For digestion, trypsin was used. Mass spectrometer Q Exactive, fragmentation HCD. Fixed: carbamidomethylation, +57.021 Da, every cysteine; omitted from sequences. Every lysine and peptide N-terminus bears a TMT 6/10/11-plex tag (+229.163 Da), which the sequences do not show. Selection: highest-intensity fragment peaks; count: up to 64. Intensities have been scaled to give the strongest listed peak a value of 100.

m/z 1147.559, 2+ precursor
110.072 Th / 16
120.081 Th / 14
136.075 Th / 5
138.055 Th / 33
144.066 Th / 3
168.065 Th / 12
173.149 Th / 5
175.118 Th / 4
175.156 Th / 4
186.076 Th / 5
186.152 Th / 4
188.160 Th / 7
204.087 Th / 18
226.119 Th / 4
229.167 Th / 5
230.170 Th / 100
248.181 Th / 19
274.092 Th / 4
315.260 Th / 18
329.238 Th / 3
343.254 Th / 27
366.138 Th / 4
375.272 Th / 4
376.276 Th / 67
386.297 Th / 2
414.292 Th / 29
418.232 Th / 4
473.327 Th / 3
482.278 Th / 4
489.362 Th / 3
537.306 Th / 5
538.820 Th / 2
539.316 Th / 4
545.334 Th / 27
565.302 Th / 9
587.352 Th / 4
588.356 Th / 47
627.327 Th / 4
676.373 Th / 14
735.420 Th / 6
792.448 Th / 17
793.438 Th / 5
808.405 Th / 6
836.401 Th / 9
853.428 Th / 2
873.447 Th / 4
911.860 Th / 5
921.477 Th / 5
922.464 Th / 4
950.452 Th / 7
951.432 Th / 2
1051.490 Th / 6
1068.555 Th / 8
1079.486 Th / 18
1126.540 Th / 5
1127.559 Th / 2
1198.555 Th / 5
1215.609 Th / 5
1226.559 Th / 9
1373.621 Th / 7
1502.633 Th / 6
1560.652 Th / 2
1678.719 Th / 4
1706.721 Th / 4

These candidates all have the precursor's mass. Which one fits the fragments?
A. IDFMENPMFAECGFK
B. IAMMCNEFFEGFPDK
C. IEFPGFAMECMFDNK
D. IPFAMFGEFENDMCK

B, sequence IAMMCNEFFEGFPDK. Matched ions (b and y): 2 for A, 16 for B, 2 for C and 2 for D.

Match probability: 99%
Fragment matches:
| m/z | ion |
|---|---|
| 120.08 | Imm-F |
| 230.17 | whole tag |
| 315.26 | a1 |
| 343.25 | b1 |
| 376.28 | y1 |
| 386.30 | a2 |
| 414.29 | b2 |
| 545.33 | b3 |
| 588.36 | y3 |
| 676.37 | b4 |
| 735.42 | y4 |
| 792.45 | y5 |
| 808.41 | a5 |
| 836.40 | b5 |
| 921.48 | y6 |
| 950.45 | b6 |
| 1051.49 | a7 |
| 1068.56 | y7 |
| 1079.49 | b7 |
| 1198.56 | a8 |
| 1215.61 | y8 |
| 1226.56 | b8 |
| 1373.62 | b9 |